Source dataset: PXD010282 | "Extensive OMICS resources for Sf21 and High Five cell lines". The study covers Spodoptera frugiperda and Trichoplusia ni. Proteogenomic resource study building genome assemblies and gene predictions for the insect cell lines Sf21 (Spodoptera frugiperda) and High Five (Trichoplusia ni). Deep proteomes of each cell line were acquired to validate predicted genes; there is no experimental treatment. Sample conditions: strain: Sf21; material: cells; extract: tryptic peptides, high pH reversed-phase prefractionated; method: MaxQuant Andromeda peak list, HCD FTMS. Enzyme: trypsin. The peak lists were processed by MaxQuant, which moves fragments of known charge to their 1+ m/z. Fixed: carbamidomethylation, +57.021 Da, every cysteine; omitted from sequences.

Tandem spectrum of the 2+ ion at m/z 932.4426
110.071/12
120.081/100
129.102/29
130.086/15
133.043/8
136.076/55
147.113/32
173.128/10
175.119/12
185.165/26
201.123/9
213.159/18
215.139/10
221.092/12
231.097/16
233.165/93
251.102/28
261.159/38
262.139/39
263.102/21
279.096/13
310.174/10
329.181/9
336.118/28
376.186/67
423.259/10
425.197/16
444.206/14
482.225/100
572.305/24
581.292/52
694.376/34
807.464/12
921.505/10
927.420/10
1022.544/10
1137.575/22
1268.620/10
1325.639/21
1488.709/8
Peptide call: IFDYGMDTNLLVGYDK (confidence 99%)
Elemental formula: C85H126N18O27S
Theoretical neutral mass: 1862.8761 Da
Bond coverage: 13 of 15
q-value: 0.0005
Annotated peaks: 147.113 y1; 262.139 y2; 482.225 y4; 581.292 y5; 694.376 y6; 807.464 y7; 921.505 y8; 1022.544 y9; 1137.575 y10; 1268.620 y11; 1325.639 y12; 1488.709 y13; 261.159 b2; 376.186 b3; 129.102 y1-H2O; 130.086 y1-NH3; 233.165 a2; 185.165 int(LV-CO); 213.159 int(LV); 221.092 int(YG); 251.102 int(DY-CO); 263.102 int(FD); 279.096 int(DY); 329.181 int(TNL); 336.118 int(DYG); 444.206 int(DTNL); 120.081 imm. F; 136.076 imm. Y